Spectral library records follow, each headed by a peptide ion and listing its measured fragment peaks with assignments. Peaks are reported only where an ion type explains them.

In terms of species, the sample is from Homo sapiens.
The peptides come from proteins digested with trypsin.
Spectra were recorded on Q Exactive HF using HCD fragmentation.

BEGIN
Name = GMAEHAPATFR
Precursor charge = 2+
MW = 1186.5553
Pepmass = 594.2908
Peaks
  84.045:30 = imm(E-H2O)
  102.056:29 = imm(E)
  110.072:50 = imm(H)
  120.081:19 = imm(F)
  158.093:14 = y1-NH3
  161.075:11 = a2
  175.120:100 = y1
  189.067:24 = b2
  260.107:13 = b3
  338.146:11 = int. AEH
  400.218:24 = y7++
  500.256:10 = y9++
  526.206:16 = b5
  591.328:81 = y5
  597.248:18 = b6
  662.365:57 = y6
  799.424:33 = y7
END
Certainty: 99%